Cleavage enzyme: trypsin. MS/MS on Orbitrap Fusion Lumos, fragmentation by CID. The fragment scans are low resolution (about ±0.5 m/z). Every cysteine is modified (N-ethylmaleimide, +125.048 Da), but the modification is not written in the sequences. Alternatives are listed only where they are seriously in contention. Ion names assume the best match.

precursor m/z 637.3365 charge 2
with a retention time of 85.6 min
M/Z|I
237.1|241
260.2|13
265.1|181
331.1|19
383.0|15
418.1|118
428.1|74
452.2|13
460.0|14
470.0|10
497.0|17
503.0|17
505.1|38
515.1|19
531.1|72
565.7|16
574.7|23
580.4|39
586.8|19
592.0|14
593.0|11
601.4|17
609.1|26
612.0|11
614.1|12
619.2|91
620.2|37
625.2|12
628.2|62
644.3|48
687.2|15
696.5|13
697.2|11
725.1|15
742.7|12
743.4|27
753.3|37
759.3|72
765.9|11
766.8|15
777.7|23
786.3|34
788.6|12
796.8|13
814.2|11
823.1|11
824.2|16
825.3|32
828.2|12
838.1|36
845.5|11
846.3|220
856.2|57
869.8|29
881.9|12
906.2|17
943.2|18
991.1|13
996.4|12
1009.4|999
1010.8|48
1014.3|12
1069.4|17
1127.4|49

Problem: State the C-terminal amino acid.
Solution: K = lysine.

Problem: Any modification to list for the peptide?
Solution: No modification to report.

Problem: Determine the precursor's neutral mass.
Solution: 1272.658 Da, the result of (m/z minus 1.00728) times 2.

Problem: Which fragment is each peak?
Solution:
1009.4: y9
237.1: a2
846.3: y8
265.1: b2
418.1: y4
428.1: b3
759.3: y7
531.1: y5
628.2: precursor-H2O++
856.2: b7
1127.4: b10
644.3: y6
505.1: y9++
838.1: b7-H2O

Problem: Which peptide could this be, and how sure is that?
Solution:
1) TYYSDIISALK, 99%

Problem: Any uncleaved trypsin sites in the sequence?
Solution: Zero.